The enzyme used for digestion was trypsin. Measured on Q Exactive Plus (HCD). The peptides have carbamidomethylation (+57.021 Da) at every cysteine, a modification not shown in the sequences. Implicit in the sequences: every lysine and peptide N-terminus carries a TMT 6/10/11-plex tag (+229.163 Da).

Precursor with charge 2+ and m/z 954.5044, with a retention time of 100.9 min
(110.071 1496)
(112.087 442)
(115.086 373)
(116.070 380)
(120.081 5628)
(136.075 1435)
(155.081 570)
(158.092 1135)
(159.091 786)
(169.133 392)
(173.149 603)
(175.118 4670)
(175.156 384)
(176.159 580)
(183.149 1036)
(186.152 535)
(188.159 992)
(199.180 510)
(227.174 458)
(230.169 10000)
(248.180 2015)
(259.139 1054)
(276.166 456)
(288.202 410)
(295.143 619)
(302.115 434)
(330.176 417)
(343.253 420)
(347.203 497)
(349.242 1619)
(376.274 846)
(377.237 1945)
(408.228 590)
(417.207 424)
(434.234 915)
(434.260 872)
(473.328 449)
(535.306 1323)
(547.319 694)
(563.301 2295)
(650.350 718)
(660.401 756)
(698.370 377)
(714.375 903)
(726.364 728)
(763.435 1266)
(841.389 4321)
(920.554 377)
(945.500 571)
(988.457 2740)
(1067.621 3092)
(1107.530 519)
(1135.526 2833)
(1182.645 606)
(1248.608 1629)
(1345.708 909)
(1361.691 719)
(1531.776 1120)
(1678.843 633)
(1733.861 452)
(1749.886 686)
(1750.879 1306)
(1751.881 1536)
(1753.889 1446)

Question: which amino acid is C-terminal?
Arginine, R.

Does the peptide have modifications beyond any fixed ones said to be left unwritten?
No modifications to list.

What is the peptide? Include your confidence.
  FGEYDFFIIISATR (firm, 99%)

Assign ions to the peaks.
y1 = 175.118, y2 = 276.166, y3 = 347.203, y4 = 434.234, y5 = 547.319, y6 = 660.401, y8 = 920.554, y9 = 1067.621, y10 = 1182.645, y11 = 1345.708, y13 = 1531.776, b1 = 377.237, b2 = 434.260, b3 = 563.301, b4 = 726.364, b5 = 841.389, b6 = 988.457, b7 = 1135.526, b8 = 1248.608, b9 = 1361.691, y1-NH3 = 158.092, y2-NH3 = 259.139, y3-NH3 = 330.176, y4-NH3 = 417.207, a1 = 349.242, a3 = 535.306, a4 = 698.370, a7 = 1107.530, precursor-H2O^2 = 945.500, int(II-CO) = 199.180, int(II) = 227.174, int(FF) = 295.143, int(FFI) = 408.228, immonium R-NH3 = 112.087, immonium F = 120.081, immonium Y = 136.075, whole tag = 230.169

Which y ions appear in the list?
y1, y2, y3, y4, y5, y6, y8, y9, y10, y11 and y13.

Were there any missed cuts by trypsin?
No, none.

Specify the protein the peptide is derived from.
T-cell-specific guanine nucleotide triphosphate-binding protein 1 (Tgtp1, Q62293), residues 133 to 146 (other genes whose proteins hold it: 12).

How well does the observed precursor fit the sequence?
Calculated m/z: 954.5089; error: -4.7 ppm.